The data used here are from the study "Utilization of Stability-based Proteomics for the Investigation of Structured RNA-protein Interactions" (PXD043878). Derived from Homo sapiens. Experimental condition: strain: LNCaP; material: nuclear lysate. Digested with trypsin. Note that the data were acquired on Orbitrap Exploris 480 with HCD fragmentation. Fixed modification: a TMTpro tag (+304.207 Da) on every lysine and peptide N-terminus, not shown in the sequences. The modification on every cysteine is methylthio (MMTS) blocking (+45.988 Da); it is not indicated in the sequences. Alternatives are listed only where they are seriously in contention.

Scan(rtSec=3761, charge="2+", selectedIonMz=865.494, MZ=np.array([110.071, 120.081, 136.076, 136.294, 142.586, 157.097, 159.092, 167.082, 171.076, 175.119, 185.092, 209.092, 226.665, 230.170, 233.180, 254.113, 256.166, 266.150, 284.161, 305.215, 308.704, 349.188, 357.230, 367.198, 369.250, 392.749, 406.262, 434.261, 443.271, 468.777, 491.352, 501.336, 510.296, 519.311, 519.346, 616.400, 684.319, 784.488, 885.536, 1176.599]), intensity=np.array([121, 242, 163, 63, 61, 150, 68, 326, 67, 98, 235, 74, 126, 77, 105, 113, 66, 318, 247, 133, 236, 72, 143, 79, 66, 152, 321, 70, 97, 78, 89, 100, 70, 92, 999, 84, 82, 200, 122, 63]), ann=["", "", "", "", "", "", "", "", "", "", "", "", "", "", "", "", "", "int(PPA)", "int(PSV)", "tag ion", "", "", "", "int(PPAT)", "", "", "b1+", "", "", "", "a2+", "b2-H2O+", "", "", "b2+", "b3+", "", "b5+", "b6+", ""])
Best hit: TLPPATSTEPSVIL, 0.85
Molecular formula: C72[13C]7H133N15[15N]2O25; Theoretical neutral mass: 1728.9834 Da; Explained intensity: 44%; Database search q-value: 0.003; Observed mass: 1728.973 Da; Cleavage: one end was not made by the enzyme; Order not fixed by the main ion series: P4-A5, S7-L14